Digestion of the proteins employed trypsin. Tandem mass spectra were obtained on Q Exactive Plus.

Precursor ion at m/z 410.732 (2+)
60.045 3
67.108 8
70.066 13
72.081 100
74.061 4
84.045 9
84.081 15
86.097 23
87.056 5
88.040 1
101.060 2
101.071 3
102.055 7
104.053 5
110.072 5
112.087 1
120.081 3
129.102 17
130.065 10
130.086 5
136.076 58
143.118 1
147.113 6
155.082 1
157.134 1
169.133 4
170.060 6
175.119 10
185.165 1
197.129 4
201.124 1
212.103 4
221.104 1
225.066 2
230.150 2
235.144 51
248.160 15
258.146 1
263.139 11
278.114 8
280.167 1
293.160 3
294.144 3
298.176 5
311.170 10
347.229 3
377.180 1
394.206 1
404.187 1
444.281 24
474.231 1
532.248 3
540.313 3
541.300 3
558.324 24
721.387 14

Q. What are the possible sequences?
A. VYNPVTK [very high]

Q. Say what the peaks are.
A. 70.066 immonium P; 72.081 immonium V; 74.061 immonium T; 84.081 immonium K-NH3; 87.056 immonium N; 129.102 y1-H2O; 130.086 y1-NH3; 136.076 immonium Y; 147.113 y1; 169.133 internal PV-CO; 197.129 internal PV; 201.124 internal VT; 212.103 internal NP; 230.150 y2-H2O; 235.144 a2; 248.160 y2; 263.139 b2; 278.114 internal YN; 280.167 internal PVT-H2O; 298.176 internal PVT; 311.170 internal NPV; 347.229 y3; 377.180 b3; 444.281 y4; 474.231 b4; 540.313 y5-H2O; 541.300 y5-NH3; 558.324 y5; 721.387 y6

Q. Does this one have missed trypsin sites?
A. None were missed.